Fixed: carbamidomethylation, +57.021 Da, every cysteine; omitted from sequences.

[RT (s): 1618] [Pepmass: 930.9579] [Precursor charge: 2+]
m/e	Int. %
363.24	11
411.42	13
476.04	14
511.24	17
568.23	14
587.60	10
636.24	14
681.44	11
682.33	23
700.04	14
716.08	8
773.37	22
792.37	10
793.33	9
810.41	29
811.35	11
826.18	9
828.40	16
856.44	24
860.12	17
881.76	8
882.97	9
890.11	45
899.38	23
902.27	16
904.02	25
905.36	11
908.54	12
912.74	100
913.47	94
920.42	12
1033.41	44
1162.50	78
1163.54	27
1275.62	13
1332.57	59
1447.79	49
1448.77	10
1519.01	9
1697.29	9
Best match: QLTAN[+0.9840]GIEIM[+15.9949]TNENPAK
Posterior probability: 95%
Modifications: deamidation on N5 and oxidation on M10
Calculated monoisotopic mass: 1859.8935 Da
Error: +4.2 ppm
Backbone bonds with an ion: 7 of 16
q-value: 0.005
Species: Trypanosoma brucei
Annotated peaks: 511.24 is b5-H2O, 568.23 is b6-H2O, 681.44 is b7-H2O, 682.33 is b7-NH3, 773.37 is y7, 810.41 is b8-H2O or y15++, 828.40 is b8, 913.47 is a9, 920.42 is y8, 1033.41 is y9, 1162.50 is y10, 1163.54 is y10 13C, 1275.62 is y11, 1332.57 is y12, 1447.79 is y13, 1448.77 is y13 13C

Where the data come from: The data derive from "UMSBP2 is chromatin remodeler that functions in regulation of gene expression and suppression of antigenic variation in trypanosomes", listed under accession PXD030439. Sample organism: Trypanosoma brucei. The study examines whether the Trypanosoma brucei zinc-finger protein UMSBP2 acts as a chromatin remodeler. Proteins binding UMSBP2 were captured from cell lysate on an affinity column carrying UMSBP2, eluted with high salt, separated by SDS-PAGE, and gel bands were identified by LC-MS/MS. Conditions of this sample: material: cell lysate; treatment: affinity pull-down with TbUMSBP2 bait; extract: high-salt eluate, SDS-PAGE gel band, tryptic digest. The protease used was trypsin. How were the spectra acquired? On LTQ Orbitrap, using CID. Fragments were measured at unit resolution, so match them within 0.5 m/z.